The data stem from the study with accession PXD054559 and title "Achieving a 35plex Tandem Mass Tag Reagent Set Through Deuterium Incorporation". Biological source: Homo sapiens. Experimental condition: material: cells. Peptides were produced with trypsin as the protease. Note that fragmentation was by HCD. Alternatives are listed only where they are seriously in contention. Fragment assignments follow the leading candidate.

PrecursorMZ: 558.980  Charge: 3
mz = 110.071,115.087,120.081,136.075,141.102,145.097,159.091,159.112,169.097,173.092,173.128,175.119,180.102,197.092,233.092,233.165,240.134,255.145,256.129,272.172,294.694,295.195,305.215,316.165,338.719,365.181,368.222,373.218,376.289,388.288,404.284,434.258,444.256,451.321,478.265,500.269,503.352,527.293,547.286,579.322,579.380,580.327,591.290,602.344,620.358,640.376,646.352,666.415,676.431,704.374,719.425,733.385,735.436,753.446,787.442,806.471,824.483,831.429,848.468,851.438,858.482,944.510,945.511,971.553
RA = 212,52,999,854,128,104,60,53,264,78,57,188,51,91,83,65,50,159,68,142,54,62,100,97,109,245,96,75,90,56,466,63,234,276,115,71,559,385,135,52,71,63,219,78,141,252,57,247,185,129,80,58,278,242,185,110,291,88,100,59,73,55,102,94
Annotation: 175.119 y1, 272.172 y2, 373.218 y3, 444.256 y4, 591.290 y5, 704.374 y6, 851.438 y7, 404.284 b1, 503.352 b2, 666.415 b3, 753.446 b4, 824.483 b5, 971.553 b6, 255.145 y2-NH3, 527.293 y5-CH4SO, 640.376 y6-CH4SO, 787.442 y7-CH4SO, 858.482 y8-CH4SO, 945.511 y9-CH4SO, 735.436 b4-H2O, 806.471 b5-H2O, 376.289 a1, 145.097 int(AT-CO), 173.092 int(AT), 120.081 Imm-F, 136.075 Imm-Y, 305.215 whole tag
Top hit: (tmtpro)-VVYSAFLM(ox)ATPR
Chance of being right: 0.99
PTMs: a TMTpro tag on the N-terminus and oxidation on M8 | Chemical formula: C71[13C]7H124N16[15N]2O20S | Bond coverage: 11 of 11 | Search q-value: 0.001 | Source protein: 116 kDa U5 small nuclear ribonucleoprotein component (EFTUD2, Q15029) | Protein positions: 815-826 | Organism: Homo sapiens | Measured neutral mass: 1673.918 Da